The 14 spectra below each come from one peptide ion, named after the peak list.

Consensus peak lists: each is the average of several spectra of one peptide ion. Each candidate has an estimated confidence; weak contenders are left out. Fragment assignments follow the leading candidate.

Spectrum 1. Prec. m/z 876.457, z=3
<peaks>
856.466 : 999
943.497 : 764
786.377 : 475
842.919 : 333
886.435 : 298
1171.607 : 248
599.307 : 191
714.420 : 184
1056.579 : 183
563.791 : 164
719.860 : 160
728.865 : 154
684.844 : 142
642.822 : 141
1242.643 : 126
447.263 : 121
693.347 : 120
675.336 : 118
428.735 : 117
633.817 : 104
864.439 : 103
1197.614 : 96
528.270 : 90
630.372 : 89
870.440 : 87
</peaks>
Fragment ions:
y6: 630.372
y8: 856.466
y8++: 428.735
y9: 943.497
y10: 1056.579
y11: 1171.607
y12: 1242.643
b4: 447.263
b7: 714.420
b10++: 528.270
b11++: 563.791
b12: 1197.614
b12++: 599.307
b13++: 642.822
b14++: 693.347
b15++: 728.865
b16++: 786.377
b17++: 842.919
b18++: 886.435
b13-H2O++: 633.817
b15-H2O++: 719.860
precursor-H2O+++: 870.440
Peptide call: LPHVPGLPEDAASTADLSPEGAELLK
Confidence: good, 90%
Share of listed intensity explained: 94%; Cleavages seen: 12 of 25

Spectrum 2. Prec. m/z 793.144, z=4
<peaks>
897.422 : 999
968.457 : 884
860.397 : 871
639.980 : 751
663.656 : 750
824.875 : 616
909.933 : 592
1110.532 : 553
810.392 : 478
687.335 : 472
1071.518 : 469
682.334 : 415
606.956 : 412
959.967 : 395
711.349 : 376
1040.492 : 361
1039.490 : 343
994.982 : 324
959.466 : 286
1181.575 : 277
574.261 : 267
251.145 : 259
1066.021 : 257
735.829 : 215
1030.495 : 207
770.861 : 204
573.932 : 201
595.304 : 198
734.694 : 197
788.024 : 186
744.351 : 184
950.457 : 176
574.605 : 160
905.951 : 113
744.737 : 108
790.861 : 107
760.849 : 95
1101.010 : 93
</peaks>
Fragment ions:
y5: 595.304
y6: 682.334
y7: 810.392
y8: 897.422
y9: 968.457
y10: 1039.490
y11: 1110.532
y12: 1181.575
b2: 251.145
b13++: 760.849
b14++: 824.875
b15++: 860.397
b15+++: 573.932
b16++: 909.933
b16+++: 606.956
b17++: 959.466
b17+++: 639.980
b18++: 994.982
b18+++: 663.656
b19++: 1030.495
b19+++: 687.335
b20++: 1066.021
b21+++: 734.694
y9-H2O: 950.457
b15+++ isotope: 574.261
b15+++ 2nd isotope: 574.605
b17++ isotope: 959.967
y10 isotope: 1040.492
Peptide call: LHPSLLSNDHDQYQAVVAAAAASQSDGYLK
Confidence: good, 90%
Share of listed intensity explained: 85%; Cleavages seen: 14 of 29

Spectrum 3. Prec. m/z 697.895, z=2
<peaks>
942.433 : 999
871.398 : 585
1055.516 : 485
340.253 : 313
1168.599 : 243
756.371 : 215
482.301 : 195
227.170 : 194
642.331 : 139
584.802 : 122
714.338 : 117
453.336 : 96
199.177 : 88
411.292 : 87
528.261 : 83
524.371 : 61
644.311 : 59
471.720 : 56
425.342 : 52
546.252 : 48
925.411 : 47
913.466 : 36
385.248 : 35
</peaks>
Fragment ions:
y3: 385.248
y4: 482.301
y5: 642.331
y6: 756.371
y7: 871.398
y8: 942.433
y8++: 471.720
y9: 1055.516
y9++: 528.261
y10: 1168.599
y10++: 584.802
b2: 227.170
b3: 340.253
b4: 453.336
b5: 524.371
b8: 913.466
y8-NH3: 925.411
a2: 199.177
a4: 425.342
int(IIIA): 411.292
Peptide call: LIIIAN(+0.98)NC(+57.02)PPLR
Confidence: good, 90%
Also possible: LIIIANN(+0.98)C(+57.02)PPLR - speculative, 5%
The peaks do not settle the modification site.
Share of listed intensity explained: 95%; Cleavages seen: 8 of 11

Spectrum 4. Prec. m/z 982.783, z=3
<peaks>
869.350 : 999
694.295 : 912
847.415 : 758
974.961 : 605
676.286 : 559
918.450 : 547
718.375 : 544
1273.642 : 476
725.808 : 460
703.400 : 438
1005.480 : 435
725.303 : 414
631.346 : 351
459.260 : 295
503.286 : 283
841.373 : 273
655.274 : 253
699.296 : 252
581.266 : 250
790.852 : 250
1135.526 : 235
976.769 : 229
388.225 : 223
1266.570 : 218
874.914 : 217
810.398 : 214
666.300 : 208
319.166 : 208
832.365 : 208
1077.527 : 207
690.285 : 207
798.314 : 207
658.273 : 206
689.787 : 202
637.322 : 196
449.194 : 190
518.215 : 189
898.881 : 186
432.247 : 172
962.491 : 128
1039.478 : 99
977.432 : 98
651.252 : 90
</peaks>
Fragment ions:
y4: 388.225
y5: 459.260
y7: 631.346
y8: 718.375
y9: 847.415
y10: 918.450
y11: 1005.480
y21++: 1039.478
b5: 651.252
b6: 798.314
b7: 869.350
b11++: 655.274
b14++: 790.852
b15++: 841.373
b9-H2O++: 518.215
b12-H2O++: 689.787
b12-NH3++: 690.285
b13-H2O++: 725.303
b15-H2O++: 832.365
precursor-H2O+++: 976.769
b13-H2O++ isotope: 725.808
Peptide call: (+42.01)-MDPHQFAPSQQSALTMESAESTAAAAAR
Confidence: good, 90%
Share of listed intensity explained: 53%; Cleavages seen: 13 of 27

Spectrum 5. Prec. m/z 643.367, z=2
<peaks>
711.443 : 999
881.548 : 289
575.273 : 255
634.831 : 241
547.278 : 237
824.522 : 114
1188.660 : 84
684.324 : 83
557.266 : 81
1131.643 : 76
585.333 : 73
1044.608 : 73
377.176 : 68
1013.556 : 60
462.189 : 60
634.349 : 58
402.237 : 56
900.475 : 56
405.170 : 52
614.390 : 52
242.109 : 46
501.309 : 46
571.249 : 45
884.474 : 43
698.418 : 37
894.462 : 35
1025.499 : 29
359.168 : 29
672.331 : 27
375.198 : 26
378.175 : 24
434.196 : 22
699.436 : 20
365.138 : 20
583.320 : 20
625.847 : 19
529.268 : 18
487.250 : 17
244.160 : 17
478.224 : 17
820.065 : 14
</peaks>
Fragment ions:
y4: 402.237
y5: 501.309
y6: 614.390
y7: 711.443
y8: 824.522
y9: 881.548
y10: 1044.608
y11: 1131.643
y12: 1188.660
b3: 242.109
b4: 405.170
b5: 462.189
b6: 575.273
b7: 672.331
b9: 884.474
b6-H2O: 557.266
a4: 377.176
a5: 434.196
a6: 547.278
precursor-H2O++: 634.349
int(GSYG): 365.138
a4 isotope: 378.175
Peptide call: PGSYGLPLVGAVR
Confidence: firm, 99%
Share of listed intensity explained: 76%; Cleavages seen: 9 of 12

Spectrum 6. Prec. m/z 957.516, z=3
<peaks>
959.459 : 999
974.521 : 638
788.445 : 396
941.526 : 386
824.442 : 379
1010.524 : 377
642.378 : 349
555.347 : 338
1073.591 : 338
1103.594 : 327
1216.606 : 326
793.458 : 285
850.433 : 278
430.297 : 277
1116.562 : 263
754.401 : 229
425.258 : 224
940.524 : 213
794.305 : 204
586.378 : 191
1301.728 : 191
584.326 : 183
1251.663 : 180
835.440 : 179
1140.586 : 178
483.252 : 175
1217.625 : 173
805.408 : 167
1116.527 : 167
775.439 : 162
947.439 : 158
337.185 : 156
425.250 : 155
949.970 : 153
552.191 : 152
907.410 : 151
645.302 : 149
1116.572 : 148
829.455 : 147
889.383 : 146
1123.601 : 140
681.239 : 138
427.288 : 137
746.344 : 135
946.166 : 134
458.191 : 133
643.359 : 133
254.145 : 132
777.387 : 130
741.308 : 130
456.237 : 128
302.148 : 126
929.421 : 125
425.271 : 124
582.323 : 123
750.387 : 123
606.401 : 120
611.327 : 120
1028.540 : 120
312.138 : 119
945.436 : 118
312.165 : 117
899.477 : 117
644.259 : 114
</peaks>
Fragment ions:
y4: 430.297
y6: 586.378
y8: 788.445
y9: 974.521
y10: 1073.591
b4: 427.288
b5: 555.347
b6: 642.378
b12: 1216.606
int(PGV): 254.145
int(PGVTGA): 483.252
b12 isotope: 1217.625
Peptide call: LSLLQSPSSMATPGVTGAVVWDSGVVLAK
Confidence: good, 90%
Share of listed intensity explained: 26%; Cleavages seen: 9 of 28

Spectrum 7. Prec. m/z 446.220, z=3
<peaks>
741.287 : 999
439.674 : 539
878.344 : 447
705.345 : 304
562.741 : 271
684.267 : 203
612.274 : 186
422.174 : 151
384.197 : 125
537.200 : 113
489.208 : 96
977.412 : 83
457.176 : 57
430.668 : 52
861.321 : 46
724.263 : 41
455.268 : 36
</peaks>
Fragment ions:
y3: 422.174
y4: 537.200
y5: 684.267
y6: 741.287
y7: 878.344
y7++: 439.674
y8: 977.412
y8++: 489.208
y9++: 562.741
y10++: 612.274
y6-NH3: 724.263
y7-NH3: 861.321
y7-H2O++: 430.668
int(FVH): 384.197
int(HGFD): 457.176
Peptide call: LVFVHGFDSC(+57.02)R
Confidence: firm, 99%
Share of listed intensity explained: 91%; Cleavages seen: 8 of 10

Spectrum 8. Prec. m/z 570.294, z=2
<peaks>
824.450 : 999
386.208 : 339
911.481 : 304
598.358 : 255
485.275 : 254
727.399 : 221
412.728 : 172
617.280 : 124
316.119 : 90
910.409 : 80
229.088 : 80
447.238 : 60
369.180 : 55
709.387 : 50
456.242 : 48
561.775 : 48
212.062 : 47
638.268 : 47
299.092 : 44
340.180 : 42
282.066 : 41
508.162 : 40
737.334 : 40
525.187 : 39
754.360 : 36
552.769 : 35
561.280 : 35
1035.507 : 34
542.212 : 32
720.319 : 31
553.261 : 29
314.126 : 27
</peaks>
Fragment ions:
y3: 386.208
y4: 485.275
y5: 598.358
y6: 727.399
y7: 824.450
y7++: 412.728
y8: 911.481
y8++: 456.242
b2: 229.088
b3: 316.119
b5: 542.212
b7: 754.360
y3-NH3: 369.180
y6-H2O: 709.387
y8-H2O++: 447.238
b2-NH3: 212.062
b3-NH3: 299.092
b5-NH3: 525.187
b6-NH3: 638.268
b7-NH3: 737.334
precursor-H2O++: 561.280
precursor-NH3++: 561.775
int(SPE): 314.126
int(PEI): 340.180
Peptide call: NNSPEIVPNR
Confidence: firm, 99%
Share of listed intensity explained: 89%; Cleavages seen: 6 of 9

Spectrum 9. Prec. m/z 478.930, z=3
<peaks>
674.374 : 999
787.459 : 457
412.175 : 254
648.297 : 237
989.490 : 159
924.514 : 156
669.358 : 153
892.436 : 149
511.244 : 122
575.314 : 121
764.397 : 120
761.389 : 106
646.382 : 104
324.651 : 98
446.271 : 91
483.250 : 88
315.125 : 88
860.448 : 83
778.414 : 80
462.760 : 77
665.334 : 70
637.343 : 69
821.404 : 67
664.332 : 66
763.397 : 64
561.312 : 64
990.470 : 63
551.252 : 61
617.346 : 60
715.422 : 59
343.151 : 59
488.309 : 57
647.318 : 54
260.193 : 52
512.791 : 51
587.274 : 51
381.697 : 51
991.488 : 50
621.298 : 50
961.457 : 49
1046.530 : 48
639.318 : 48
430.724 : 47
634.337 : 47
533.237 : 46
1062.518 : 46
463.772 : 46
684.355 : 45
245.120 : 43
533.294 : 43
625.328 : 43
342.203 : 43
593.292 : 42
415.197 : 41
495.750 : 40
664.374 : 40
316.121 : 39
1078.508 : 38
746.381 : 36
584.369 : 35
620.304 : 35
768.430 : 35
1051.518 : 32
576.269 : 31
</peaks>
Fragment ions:
y2: 260.193
y3: 446.271
y4: 575.314
y5: 674.374
y6: 787.459
y7: 924.514
y7++: 462.760
y11++: 669.358
b4: 412.175
b5: 511.244
b6: 648.297
b6++: 324.651
b7: 761.389
b8: 860.448
b8++: 430.724
b9: 989.490
y10-NH3++: 625.328
a5: 483.250
a6: 620.304
int(ANE): 315.125
int(EW): 316.121
int(LVE): 342.203
int(NEV): 343.151
int(VEW): 415.197
Peptide call: PANEVHLVEWLK
Confidence: firm, 99%
Share of listed intensity explained: 62%; Cleavages seen: 8 of 11

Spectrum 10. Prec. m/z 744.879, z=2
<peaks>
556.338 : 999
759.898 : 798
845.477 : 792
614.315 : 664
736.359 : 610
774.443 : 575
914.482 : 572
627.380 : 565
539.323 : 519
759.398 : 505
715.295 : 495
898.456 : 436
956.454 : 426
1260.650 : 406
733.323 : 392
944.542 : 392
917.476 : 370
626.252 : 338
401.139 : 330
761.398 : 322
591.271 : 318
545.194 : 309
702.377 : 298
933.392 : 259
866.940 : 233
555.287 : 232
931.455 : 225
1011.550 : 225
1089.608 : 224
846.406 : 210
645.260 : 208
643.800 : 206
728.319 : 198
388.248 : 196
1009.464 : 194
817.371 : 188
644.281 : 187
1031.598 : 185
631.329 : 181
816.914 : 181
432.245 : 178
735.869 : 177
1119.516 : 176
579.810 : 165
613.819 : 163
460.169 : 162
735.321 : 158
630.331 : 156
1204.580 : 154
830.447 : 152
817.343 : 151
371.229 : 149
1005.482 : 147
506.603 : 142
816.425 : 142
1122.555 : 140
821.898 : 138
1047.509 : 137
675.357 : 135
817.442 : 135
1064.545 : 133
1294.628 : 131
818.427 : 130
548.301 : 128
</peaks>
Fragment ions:
y3: 388.248
y5: 556.338
y6: 627.380
y7: 774.443
y8: 845.477
y9: 944.542
y10: 1031.598
y13: 1260.650
b4: 401.139
b6: 545.194
b7: 644.281
b8: 715.295
b10: 933.392
y3-NH3: 371.229
y5-NH3: 539.323
b7-H2O: 626.252
precursor-H2O++: 735.869
precursor-NH3++: 736.359
Peptide call: PMGDGSVAFAPAQLK
Confidence: firm, 99%
Share of listed intensity explained: 40%; Cleavages seen: 9 of 14

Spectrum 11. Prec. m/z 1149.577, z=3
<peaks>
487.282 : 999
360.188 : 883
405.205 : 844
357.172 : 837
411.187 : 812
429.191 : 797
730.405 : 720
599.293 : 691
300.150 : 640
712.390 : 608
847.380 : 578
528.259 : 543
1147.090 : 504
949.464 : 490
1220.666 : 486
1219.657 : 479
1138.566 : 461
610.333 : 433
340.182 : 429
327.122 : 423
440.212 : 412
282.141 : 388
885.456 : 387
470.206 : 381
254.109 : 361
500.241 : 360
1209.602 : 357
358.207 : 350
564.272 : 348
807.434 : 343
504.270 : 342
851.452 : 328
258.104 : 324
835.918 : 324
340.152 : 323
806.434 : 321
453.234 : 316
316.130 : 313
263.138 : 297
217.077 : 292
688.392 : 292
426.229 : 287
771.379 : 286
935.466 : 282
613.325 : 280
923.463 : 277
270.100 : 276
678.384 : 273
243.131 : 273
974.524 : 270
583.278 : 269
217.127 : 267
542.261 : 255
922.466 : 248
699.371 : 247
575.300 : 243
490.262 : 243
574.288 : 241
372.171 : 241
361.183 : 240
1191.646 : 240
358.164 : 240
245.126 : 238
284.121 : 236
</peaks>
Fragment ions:
y3: 405.205
y4: 504.270
y6: 688.392
y7: 851.452
y7++: 426.229
y10: 1138.566
y11: 1209.602
b3: 358.207
b7: 730.405
b9: 974.524
b6-H2O: 613.325
b7-H2O: 712.390
int(SAPT): 357.172
int(PSSAP): 440.212
Peptide call: LPFVSSVPFFSPSSAPTLNDFAGTEYALVTER
Confidence: good, 90%
Share of listed intensity explained: 25%; Cleavages seen: 9 of 31

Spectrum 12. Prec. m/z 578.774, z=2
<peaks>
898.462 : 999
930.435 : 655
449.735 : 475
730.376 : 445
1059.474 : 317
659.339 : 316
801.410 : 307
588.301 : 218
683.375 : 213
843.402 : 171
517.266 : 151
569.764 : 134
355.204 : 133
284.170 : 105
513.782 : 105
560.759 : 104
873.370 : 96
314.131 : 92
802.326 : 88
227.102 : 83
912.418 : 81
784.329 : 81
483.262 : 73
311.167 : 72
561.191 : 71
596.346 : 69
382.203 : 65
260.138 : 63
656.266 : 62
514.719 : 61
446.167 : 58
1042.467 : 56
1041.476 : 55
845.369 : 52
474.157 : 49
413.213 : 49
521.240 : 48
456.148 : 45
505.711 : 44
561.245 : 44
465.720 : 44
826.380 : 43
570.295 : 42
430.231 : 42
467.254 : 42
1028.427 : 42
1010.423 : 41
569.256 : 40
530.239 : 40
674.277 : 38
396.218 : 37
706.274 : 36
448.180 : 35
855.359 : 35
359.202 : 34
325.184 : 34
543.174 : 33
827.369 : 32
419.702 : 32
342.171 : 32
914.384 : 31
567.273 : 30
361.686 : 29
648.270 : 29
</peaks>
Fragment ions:
y2: 284.170
y3: 355.204
y4: 483.262
y5: 596.346
y6: 683.375
y7: 843.402
y8: 930.435
y8++: 465.720
y9: 1059.474
y9++: 530.239
b2: 227.102
b3: 314.131
b4: 474.157
b5: 561.191
b6: 674.277
b7: 802.326
b8: 873.370
b9: 1010.423
b9++: 505.711
y7-NH3: 826.380
y8-H2O: 912.418
y9-H2O: 1041.476
y9-H2O++: 521.240
b4-H2O: 456.148
b5-H2O: 543.174
b6-H2O: 656.266
b7-H2O: 784.329
b8-H2O: 855.359
a4: 446.167
a8: 845.369
precursor-H2O++: 569.764
int(SC(+57.02)SI): 448.180
y7-NH3 isotope: 827.369
y9-H2O isotope: 1042.467
Peptide call: PESC(+57.02)SIQAHK
Confidence: firm, 99%
Share of listed intensity explained: 45%; Cleavages seen: 9 of 9

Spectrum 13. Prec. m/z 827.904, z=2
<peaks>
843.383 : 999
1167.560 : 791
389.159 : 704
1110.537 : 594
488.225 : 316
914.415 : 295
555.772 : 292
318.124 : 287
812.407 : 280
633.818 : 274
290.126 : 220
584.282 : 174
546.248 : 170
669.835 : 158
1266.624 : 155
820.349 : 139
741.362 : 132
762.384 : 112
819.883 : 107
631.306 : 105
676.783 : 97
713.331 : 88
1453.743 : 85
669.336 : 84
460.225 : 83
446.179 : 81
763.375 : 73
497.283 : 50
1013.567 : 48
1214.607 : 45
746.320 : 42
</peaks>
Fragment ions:
y7: 631.306
y9: 843.383
y10: 914.415
y12: 1110.537
y12++: 555.772
y13: 1167.560
y13++: 584.282
y14: 1266.624
y14++: 633.818
y15++: 669.336
b2: 318.124
b3: 389.159
b4: 488.225
b7: 741.362
b8: 812.407
a2: 290.126
a4: 460.225
Peptide call: MWAVGPVAPDADAAGAR
Confidence: firm, 99%
Share of listed intensity explained: 82%; Cleavages seen: 7 of 16

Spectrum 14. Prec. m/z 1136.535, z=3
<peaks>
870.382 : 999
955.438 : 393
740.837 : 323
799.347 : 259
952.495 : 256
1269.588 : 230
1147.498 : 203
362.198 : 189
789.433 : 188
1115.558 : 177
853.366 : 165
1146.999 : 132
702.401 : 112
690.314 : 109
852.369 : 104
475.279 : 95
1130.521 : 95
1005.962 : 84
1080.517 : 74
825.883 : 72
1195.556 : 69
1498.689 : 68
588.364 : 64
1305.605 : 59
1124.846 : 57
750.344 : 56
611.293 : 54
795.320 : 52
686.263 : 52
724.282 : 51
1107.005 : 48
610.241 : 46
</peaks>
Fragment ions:
y3: 362.198
y4: 475.279
y5: 588.364
y6: 702.401
y7: 789.433
y8: 952.495
y9: 1115.558
y16++: 955.438
y17++: 1005.962
y19++: 1107.005
y22++: 1269.588
b8: 686.263
b9: 799.347
b10: 870.382
b12: 1080.517
b16: 1498.689
b10-H2O: 852.369
precursor-H2O+++: 1130.521
int(PYSFD): 610.241
int(PYSFDN): 724.282
Peptide call: PTGSGDGNLAPLDTTTPYSFDNAYYSNLLSQK
Confidence: good, 90%
Share of listed intensity explained: 73%; Cleavages seen: 14 of 31

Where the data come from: This sample is of Zea mays origin. Fragmentation mode: CID.